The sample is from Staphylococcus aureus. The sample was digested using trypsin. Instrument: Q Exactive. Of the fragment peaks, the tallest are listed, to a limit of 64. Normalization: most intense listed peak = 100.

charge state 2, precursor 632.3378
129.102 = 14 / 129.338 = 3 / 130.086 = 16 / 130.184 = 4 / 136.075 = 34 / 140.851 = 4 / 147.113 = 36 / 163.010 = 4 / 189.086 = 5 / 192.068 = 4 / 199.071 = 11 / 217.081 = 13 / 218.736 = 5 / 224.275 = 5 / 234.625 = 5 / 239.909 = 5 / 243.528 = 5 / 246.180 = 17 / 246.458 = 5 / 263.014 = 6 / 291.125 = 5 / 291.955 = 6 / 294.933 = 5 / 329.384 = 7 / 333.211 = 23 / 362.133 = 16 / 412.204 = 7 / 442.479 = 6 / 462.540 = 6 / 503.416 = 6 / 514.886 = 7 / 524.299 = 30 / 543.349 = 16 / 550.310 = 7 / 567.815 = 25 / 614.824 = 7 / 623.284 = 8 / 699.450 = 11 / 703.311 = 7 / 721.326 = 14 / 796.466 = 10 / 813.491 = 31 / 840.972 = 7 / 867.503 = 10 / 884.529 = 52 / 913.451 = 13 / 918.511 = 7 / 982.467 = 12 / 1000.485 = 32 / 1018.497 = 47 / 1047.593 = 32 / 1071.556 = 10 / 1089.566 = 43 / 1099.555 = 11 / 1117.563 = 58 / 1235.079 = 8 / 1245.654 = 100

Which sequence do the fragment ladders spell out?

Taking the precursor at m/z 632.3378 with its charge of 2+, we get a neutral mass of 1262.661 Da.

In the y series, reading runs from the C-terminus and begins at water plus a proton (19.018):
y1 147.113: +128.095 = K
y2 246.180: +99.067 = V
y3 333.211: +87.031 = S
y5 543.349: +210.138 = a gap (could be L/I + P, in either order)
y6 699.450: +156.101 = R
y7 813.491: +114.041 = N
y8 884.529: +71.038 = A
y9 1047.593: +163.064 = Y
Step from the last y ion to MH+: 216.08 = a gap (could be C + L/I, or D + T, or E + S, in either order)

From the N-terminus, the b series, with one proton (1.007) as its origin:
b2 217.081: +216.074 = a gap (could be C + L/I, or D + T, or E + S, in either order)
b? 721.326: +504.245 = an unresolved gap
b? 1018.497: +297.171 = an unresolved gap
b? 1117.563: +99.066 = V
End of the b ladder to MH+ - H2O: 128.09 = K

Combined: <gap 216.074>YANR<gap 210.138>SVK. These steps give only the mass of each gap.

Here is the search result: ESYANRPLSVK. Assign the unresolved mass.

ES accounts for the 216.074 gap (calc. 216.075).
PL accounts for the 210.138 gap (calc. 210.137).
Its calculated mass is 1262.662 Da, and the precursor gives 1262.661.

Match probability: 0.99
Annotation:
y1+	147.113
y2+	246.180
y3+	333.211
y5+	543.349
y6+	699.450
y7+	813.491
y8+	884.529
y9+	1047.593
y9++	524.299
y10++	567.815
b2+	217.081
b6+	721.326
b9+	1018.497
b10+	1117.563
y1-H2O+	129.102
y1-NH3+	130.086
y7-NH3+	796.466
y8-NH3+	867.503
b2-H2O+	199.071
b3-H2O+	362.133
b6-H2O+	703.311
b8-H2O+	913.451
b9-H2O+	1000.485
b10-H2O+	1099.555
a2+	189.086
a10+	1089.566
immonium Y	136.075